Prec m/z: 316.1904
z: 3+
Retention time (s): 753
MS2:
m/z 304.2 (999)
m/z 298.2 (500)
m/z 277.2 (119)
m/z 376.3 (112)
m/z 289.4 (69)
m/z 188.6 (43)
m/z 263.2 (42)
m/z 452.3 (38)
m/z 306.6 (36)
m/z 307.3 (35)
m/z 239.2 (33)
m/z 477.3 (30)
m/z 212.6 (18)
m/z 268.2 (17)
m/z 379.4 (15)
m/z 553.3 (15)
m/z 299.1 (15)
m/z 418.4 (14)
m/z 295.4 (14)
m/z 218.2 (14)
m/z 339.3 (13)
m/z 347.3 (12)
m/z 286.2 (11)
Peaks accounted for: y3 +AAK at 289.4 | y4 +S at 376.3 | y4^2 at 188.6 | y5 +T at 477.3 | y5^2 at 239.2 | b4-H2O at 452.3 | b5-H2O^2 at 277.2
Rank 1: EKVLTSAAK
Assignment confidence: firm, 99%
Modified residues: none; Theoretical neutral mass: 945.5495 Da; Intensity explained: 20%; Bond coverage: 3 of 8

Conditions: Peptides were produced with trypsin as the protease. Fragment spectra were generated by CID and measured on LTQ Orbitrap Velos. Low-resolution MS/MS; allow 0.5 m/z on fragment masses.